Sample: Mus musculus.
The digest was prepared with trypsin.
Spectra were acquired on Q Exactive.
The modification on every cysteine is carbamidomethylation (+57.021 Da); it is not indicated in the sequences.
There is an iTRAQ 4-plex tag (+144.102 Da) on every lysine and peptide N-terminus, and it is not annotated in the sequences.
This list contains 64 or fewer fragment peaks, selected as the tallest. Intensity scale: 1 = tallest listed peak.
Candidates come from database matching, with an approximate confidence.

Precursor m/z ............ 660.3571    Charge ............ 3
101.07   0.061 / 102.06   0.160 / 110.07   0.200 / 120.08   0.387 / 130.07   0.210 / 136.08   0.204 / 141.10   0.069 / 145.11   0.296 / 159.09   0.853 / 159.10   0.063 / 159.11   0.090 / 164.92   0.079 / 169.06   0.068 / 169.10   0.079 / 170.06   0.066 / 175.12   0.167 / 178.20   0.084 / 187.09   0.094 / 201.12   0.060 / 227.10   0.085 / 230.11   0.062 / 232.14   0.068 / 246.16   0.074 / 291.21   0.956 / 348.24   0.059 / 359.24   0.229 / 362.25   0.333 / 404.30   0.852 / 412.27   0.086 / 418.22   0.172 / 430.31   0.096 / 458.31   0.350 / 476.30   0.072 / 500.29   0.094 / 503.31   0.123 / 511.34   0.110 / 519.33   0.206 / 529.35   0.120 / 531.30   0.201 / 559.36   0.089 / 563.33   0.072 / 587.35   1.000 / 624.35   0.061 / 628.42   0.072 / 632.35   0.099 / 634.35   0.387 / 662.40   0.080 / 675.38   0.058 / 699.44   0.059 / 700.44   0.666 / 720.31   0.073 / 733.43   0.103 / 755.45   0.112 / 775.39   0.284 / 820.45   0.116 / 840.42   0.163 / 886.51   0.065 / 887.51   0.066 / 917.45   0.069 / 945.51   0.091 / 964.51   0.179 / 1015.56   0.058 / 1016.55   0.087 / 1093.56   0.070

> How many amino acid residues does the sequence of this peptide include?
Number of residues: 15.

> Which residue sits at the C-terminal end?
Lysine [K].

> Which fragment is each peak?
291.21  y1
404.30  y2
519.33  y3
634.35  y4
733.43  y5
820.45  y6
964.51  y8
246.16  b1
359.24  b2
458.31  b3
587.35  b4
700.44  b5
886.51  b6
1015.56  b7
430.31  a3
559.36  a4
102.06  imm E
159.09  imm W
145.11  tag ion
887.51  b6 M+1

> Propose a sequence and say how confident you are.
  TLVELWEGSSVDDIK	99%

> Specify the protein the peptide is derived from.
Succinyl-CoA:3-ketoacid coenzyme A transferase 2A, mitochondrial (Oxct2a, Q9JJN4), residues 483 to 497; the same sequence is also encoded elsewhere (other genes: 1).

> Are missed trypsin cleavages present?
Zero missed sites.

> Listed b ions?
b1, b2, b3, b4, b5, b6 and b7.